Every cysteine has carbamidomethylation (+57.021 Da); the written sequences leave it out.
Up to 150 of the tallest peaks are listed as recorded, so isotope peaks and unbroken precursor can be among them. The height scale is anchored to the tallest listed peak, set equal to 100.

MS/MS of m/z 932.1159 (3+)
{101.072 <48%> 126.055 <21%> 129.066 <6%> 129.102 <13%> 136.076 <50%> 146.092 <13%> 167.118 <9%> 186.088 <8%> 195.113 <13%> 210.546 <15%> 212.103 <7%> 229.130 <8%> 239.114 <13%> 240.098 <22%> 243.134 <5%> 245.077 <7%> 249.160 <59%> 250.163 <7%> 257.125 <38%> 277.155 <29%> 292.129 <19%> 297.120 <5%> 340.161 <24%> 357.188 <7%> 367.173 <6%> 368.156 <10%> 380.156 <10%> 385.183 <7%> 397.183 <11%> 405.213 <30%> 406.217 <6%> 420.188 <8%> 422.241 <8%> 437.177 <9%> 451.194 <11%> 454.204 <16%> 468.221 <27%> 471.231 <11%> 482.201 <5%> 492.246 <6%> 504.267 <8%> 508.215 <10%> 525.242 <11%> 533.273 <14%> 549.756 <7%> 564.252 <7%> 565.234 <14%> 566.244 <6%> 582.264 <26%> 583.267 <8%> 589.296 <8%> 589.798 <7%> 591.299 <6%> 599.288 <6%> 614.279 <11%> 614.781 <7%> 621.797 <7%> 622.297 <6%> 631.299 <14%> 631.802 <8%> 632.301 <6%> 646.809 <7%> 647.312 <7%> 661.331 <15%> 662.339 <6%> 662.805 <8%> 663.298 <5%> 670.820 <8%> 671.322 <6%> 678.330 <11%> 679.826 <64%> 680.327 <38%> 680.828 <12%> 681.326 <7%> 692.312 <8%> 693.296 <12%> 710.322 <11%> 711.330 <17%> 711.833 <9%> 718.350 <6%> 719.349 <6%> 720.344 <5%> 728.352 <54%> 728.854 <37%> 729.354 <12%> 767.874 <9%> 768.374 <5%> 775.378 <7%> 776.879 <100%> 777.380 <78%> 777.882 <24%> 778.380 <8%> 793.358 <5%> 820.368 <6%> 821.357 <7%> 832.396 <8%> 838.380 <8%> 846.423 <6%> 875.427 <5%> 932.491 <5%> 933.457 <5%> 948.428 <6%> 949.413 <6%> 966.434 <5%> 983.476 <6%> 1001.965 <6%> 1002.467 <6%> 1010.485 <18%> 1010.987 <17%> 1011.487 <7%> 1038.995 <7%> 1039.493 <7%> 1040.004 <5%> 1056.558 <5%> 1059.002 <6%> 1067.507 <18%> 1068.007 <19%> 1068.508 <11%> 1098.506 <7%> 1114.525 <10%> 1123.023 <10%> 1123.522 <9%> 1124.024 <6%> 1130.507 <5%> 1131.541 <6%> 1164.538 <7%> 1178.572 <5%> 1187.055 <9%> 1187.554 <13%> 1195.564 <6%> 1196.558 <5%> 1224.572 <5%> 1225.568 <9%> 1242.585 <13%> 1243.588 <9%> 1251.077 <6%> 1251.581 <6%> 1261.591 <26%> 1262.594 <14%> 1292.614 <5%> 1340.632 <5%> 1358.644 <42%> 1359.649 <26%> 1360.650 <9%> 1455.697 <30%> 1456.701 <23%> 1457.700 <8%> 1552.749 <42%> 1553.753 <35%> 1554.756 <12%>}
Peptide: LYQQQGGPGGQQPPPPGGEKDSSKDEL
Confidence: 99%
Formula: C119H184N34O44
Theoretical neutral mass: 2793.3206 Da
Precursor mass error: +1.9 ppm
Share of listed intensity explained: 73%
Backbone bonds with an ion: 16 of 26
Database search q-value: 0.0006
Order not shown by the fragments: L1-Y2, P8-Q11, G17-K20, K24-L27
Peak annotations: 101.072 (Q immonium) | 136.076 (Y immonium) | 167.118 (int. PP-CO) | 186.088 (int. QG) | 195.113 (int. PP) | 212.103 (int. GGP) | 229.130 (int. QQ-CO) | 243.134 (y2-H2O) | 245.077 (int. DE) | 249.160 (a2) | 250.163 (a2 isotope) | 257.125 (int. QQ) | 277.155 (b2) | 292.129 (int. YQ) | 340.161 (int. QGGP) | 385.183 (int. QQQ) | 397.183 (y7^2+) | 405.213 (b3) | 406.217 (b3 isotope) | 420.188 (int. YQQ) | 468.221 (int. PGGQQ) | 504.267 (y4) | 533.273 (b4) | 591.299 (y5) | 631.299 (y12^2+) | 631.802 (y12^2+ isotope) | 632.301 (y12^2+ 2nd isotope) | 661.331 (b5) | 662.339 (b5 isotope) | 670.820 (y13-H2O^2+) | 671.322 (y13-H2O^2+ isotope) | 678.330 (y6) | 679.826 (y13^2+) | 680.327 (y13^2+ isotope) | 680.828 (y13^2+ 2nd isotope) | 681.326 (y13^2+ 3rd isotope) | 718.350 (b6) | 728.352 (y14^2+) | 728.854 (y14^2+ isotope) | 729.354 (y14^2+ 2nd isotope) | 767.874 (y15-H2O^2+) | 768.374 (y15-H2O^2+ isotope) | 775.378 (b7) | 776.879 (y15^2+) | 777.380 (y15^2+ isotope) | 777.882 (y15^2+ 2nd isotope) | 778.380 (y15^2+ 3rd isotope) | 793.358 (y7) | 832.396 (y16-NH3^2+) | 1010.485 (y20^2+) | 1010.987 (y20^2+ isotope) | 1011.487 (y20^2+ 2nd isotope) | 1038.995 (y21^2+) | 1039.493 (y21^2+ isotope) | 1040.004 (y21^2+ 2nd isotope) | 1059.002 (b21^2+) | 1067.507 (y22^2+) | 1068.007 (y22^2+ isotope) | 1068.508 (y22^2+ 2nd isotope) | 1114.525 (b11) | 1123.023 (y23-NH3^2+) | 1123.522 (y23-NH3^2+ isotope) | 1124.024 (y23-NH3^2+ 2nd isotope) | 1131.541 (y23^2+) | 1164.538 (y11) | 1187.055 (y24-NH3^2+) | 1187.554 (y24-NH3^2+ isotope) | 1195.564 (y24^2+) | 1224.572 (b12-H2O) | 1225.568 (b12-NH3) | 1242.585 (b12) | 1243.588 (b12 isotope) | 1251.077 (y25-NH3^2+) | 1251.581 (y25-NH3^2+ isotope) | 1261.591 (y12) | 1262.594 (y12 isotope) | 1340.632 (y13-H2O) | 1358.644 (y13) | 1359.649 (y13 isotope) | 1360.650 (y13 2nd isotope) | 1455.697 (y14) | 1456.701 (y14 isotope) | 1457.700 (y14 2nd isotope) | 1552.749 (y15) | 1553.753 (y15 isotope) | 1554.756 (y15 2nd isotope)

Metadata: The sample derives from Macrostomum lignano. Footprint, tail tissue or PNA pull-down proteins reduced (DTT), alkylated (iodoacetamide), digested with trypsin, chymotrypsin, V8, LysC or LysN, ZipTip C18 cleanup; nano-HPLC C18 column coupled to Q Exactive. The proteins had been digested by trypsin. Note that the data were acquired on Q Exactive with HCD fragmentation.